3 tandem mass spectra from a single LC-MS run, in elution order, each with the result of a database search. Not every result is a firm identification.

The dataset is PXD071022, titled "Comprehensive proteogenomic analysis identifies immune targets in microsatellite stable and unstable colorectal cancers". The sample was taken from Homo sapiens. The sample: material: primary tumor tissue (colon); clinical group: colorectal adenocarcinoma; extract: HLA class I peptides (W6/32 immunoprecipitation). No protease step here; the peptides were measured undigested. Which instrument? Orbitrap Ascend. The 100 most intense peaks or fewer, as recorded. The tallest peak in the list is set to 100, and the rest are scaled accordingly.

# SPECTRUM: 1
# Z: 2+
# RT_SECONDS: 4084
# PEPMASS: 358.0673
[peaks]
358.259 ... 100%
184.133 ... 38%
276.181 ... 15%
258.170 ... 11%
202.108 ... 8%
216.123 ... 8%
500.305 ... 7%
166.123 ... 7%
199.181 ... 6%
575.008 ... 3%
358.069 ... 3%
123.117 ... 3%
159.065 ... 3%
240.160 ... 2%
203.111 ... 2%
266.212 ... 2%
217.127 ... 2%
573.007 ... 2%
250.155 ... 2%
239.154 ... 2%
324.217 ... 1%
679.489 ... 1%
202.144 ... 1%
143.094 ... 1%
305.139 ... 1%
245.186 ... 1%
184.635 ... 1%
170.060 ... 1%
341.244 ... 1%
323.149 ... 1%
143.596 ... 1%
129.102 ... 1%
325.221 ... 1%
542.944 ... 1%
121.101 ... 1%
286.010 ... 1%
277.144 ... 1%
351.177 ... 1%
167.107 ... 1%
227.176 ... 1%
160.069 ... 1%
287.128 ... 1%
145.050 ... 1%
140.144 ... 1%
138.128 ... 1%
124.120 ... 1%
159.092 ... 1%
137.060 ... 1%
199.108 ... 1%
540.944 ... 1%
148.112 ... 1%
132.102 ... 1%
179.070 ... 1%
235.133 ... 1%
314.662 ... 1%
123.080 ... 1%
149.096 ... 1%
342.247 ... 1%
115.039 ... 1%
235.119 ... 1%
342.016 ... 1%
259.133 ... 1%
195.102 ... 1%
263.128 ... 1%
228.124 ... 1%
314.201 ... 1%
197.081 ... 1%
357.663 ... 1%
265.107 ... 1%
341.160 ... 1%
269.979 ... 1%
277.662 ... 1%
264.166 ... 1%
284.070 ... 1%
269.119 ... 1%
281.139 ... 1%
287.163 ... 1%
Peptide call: unknown

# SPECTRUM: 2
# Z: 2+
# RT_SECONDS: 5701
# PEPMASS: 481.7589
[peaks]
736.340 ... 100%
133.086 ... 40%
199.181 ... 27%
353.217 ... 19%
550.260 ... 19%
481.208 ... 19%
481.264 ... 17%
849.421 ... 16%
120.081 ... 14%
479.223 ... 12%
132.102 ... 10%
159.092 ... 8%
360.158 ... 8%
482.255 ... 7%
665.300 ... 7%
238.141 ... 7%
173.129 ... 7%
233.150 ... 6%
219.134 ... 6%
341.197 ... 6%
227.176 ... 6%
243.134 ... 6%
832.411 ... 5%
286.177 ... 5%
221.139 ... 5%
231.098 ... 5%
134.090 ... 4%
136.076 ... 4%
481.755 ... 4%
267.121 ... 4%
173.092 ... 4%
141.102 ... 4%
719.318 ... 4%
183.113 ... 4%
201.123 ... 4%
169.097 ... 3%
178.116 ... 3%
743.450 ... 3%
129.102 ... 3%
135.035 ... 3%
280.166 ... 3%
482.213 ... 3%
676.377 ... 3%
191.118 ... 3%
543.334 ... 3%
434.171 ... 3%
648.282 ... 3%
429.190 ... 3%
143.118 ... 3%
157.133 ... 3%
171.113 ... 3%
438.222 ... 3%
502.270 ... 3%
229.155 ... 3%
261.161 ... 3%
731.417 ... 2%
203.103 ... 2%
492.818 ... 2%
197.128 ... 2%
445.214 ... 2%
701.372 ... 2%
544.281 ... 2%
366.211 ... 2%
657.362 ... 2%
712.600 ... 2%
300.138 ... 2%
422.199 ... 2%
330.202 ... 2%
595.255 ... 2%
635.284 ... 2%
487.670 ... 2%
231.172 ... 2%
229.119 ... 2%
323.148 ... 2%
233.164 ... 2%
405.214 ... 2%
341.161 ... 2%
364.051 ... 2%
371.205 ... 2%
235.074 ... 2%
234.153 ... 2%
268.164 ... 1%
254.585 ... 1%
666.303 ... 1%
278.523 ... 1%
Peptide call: no reliable match

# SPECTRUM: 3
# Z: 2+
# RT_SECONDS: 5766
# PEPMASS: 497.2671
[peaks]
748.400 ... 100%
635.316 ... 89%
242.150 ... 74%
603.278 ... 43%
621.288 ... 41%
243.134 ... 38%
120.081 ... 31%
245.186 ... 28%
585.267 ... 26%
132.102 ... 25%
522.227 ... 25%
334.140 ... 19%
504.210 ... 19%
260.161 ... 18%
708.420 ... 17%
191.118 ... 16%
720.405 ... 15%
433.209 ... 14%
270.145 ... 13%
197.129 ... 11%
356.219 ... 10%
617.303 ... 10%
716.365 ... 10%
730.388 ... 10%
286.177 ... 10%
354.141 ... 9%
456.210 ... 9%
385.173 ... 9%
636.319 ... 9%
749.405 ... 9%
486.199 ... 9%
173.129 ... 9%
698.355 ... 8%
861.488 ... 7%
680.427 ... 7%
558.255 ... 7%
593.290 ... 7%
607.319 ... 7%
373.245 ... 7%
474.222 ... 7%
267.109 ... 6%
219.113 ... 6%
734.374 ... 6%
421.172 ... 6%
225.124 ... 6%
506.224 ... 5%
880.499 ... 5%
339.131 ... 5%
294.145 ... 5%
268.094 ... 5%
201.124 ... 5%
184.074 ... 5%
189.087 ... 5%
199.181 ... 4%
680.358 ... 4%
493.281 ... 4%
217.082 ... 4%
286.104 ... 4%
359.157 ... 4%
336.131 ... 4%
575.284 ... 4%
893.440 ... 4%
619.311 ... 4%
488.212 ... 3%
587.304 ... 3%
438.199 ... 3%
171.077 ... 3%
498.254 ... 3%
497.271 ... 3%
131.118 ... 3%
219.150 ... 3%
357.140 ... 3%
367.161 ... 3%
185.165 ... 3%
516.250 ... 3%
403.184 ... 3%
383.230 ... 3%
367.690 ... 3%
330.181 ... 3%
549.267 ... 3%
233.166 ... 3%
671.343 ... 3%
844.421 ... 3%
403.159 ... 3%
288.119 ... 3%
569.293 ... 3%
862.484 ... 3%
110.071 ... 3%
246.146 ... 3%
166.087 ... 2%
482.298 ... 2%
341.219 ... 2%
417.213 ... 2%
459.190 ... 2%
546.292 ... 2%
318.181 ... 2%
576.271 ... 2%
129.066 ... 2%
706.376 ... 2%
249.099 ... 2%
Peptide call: FADSTVLQL
Probability: 0.98
Runners-up: n/a
Share of listed intensity explained: 38%
Residues whose order the peaks leave open: F1-A2, T5-V6
Annotated peaks:
120.081 imm(F)
132.102 y1
191.118 a2
219.113 b2
242.150 y2-H2O
243.134 y2-NH3
260.161 y2
334.140 b3
341.219 internal VLQ
356.219 y3-NH3
373.245 y3
403.159 b4-H2O
403.184 internal DSTV
421.172 b4
497.271 parent^2
504.210 b5-H2O
593.290 a6
603.278 b6-H2O
621.288 b6
706.376 a7
716.365 b7-H2O
734.374 b7
844.421 b8-H2O